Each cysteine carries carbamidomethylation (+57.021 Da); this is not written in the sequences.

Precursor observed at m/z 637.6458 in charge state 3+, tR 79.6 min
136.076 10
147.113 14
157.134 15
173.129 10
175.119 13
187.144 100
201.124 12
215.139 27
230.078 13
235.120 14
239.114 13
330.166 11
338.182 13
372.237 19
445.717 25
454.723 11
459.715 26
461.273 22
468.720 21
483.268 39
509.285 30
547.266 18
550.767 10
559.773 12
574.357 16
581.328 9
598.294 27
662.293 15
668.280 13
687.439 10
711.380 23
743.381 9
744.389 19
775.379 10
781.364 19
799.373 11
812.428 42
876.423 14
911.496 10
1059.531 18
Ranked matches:
  ETGNHFIHVTLDGAPM(+15.99)R (fairly high)
Modified residues: oxidation on M16; Explained intensity: 44%; From protein: Calponin-homology (CH) domain-containing protein (fln-1, U4PBJ9); Location: 2013-2029; Observed mass: 1909.916 Da; Residues the ladder does not order: E1-I7, G13-M16
Fragment assignments:
  175.119 y1
  330.166 int(TLD)
  338.182 int(HVT)
  459.715 b8-H2O^2
  468.720 b8^2
  483.268 y5-CH4SO
  547.266 y5
  559.773 b10-H2O^2
  598.294 y6-CH4SO
  662.293 y6
  668.280 b6-H2O
  711.380 y7-CH4SO
  775.379 y7
  781.364 b7-H2O
  799.373 b7
  812.428 y8-CH4SO
  876.423 y8
  911.496 y9-CH4SO

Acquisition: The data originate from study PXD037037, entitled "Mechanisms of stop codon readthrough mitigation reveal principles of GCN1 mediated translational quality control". Species listed for the study: Caenorhabditis elegans and Homo sapiens. Digested with trypsin. These are HCD spectra acquired on Q Exactive HF.